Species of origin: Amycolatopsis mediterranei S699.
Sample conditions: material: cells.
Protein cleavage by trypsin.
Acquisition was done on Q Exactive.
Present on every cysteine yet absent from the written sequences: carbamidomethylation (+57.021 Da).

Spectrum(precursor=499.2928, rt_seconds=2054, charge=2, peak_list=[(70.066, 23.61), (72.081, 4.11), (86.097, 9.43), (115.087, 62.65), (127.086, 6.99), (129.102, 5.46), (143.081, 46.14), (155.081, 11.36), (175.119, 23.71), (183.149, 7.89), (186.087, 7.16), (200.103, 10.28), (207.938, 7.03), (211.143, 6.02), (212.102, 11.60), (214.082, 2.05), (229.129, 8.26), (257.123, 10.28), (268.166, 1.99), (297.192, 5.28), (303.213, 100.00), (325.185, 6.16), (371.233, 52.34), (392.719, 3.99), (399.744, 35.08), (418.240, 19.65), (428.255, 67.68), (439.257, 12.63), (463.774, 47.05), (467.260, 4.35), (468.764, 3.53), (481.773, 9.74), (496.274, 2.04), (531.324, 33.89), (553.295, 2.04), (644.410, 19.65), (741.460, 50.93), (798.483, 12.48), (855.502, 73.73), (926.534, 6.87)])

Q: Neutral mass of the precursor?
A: Multiplying (m/z − 1.00728) by 2 gives a neutral mass of 996.571 Da.

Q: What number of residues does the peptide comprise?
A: Peptide length = 10 residues.

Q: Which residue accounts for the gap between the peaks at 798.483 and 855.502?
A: Delta = 57.019; match: glycine (G) (residue mass 57.021).

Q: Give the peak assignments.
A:
  175.119 y(1) +R
  303.213 y(2) +K
  418.240 y(3) +D
  531.324 y(4) +L
  644.410 y(5) +L
  741.460 y(6) +P
  371.233 y(6) 2+
  798.483 y(7) +G
  399.744 y(7) 2+
  855.502 y(8) +G
  428.255 y(8) 2+
  926.534 y(9) +A
  463.774 y(9) 2+
  143.081 b(2) +AA
  200.103 b(3) +G
  257.123 b(4) +G
  467.260 b(6) +PL
  115.087 a(2)
  229.129 a(4)
  127.086 internal-GP-CO
  155.081 internal-GP
  183.149 internal-PL-CO
  186.087 internal-AGG
  211.143 internal-PL
  212.102 internal-GGP
  268.166 internal-GPL
  325.185 internal-GGPL
  439.257 internal-PLLD
  70.066 immonium P
  86.097 immonium L/I

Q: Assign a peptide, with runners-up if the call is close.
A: AAGGPLLDKR - 99%

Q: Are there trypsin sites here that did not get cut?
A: Yes; the enzyme missed 1, after K9.